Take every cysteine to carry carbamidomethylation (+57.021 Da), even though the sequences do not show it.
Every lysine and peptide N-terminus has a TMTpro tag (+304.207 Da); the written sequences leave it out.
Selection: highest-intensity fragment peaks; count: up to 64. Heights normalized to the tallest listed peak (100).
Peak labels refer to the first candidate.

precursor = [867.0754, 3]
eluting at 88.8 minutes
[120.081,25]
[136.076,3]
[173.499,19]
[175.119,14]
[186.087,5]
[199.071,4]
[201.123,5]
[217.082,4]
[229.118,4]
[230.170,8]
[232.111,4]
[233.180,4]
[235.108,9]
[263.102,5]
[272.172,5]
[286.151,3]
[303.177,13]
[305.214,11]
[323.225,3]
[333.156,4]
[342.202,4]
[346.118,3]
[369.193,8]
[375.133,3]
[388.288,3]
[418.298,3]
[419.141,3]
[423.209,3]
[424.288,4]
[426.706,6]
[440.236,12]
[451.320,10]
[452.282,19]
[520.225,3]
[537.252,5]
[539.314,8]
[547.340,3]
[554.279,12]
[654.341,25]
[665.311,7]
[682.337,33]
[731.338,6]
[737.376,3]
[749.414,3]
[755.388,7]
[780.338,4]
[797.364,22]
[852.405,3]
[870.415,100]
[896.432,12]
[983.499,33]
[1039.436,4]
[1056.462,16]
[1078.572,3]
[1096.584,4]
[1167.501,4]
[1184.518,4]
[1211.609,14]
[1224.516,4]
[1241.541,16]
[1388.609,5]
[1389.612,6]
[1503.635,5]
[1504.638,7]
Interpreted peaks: 175.119: y1; 303.177: y2; 440.236: y3; 554.279: y4; 682.337: y5; 797.364: y6; 896.432: y7; 1056.462: y8; 1184.518: y9; 1241.541: y10; 1388.609: y11; 1503.635: y12; 452.282: b1; 539.314: b2; 654.341: b3; 755.388: b4; 870.415: b5; 983.499: b6; 1096.584: b7; 1211.609: b8; 286.151: y2-NH3; 423.209: y3-NH3; 537.252: y4-NH3; 665.311: y5-NH3; 333.156: y5-NH3^2+; 780.338: y6-NH3; 1039.436: y8-NH3; 520.225: y8-NH3^2+; 1167.501: y9-NH3; 1224.516: y10-NH3; 737.376: b4-H2O; 852.405: b5-H2O; 1078.572: b7-H2O; 424.288: a1; 186.087: internal GQ; 199.071: internal DT-H2O; 201.123: internal DL-CO; 217.082: internal DT; 229.118: internal DL; 235.108: internal DF-CO; 263.102: internal DF; 342.202: internal DLL; 346.118: internal GQC; 375.133: internal CVD; 419.141: internal SDTD; 120.081: imm. F; 305.214: tag ion; 1389.612: y11 isotope; 1504.638: y12 isotope
Proposed peptide: FSDTDLLDFGQCVDQNHQR
Assignment confidence: confident
Next best: nothing close
Molecular formula: C104[13C]7H168N30[15N]2O38S | Calculated mass: 2598.2094 Da | Matched intensity: 86% | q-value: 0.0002 | Residues whose order the peaks leave open: none

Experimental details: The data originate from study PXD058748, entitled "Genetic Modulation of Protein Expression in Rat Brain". The sample analysed here came from Rattus norvegicus. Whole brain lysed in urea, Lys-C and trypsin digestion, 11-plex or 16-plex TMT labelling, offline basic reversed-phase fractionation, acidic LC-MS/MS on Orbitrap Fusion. Sample conditions: material: whole brain. For digestion, trypsin was used. Instrument = Orbitrap Fusion; fragmentation = HCD.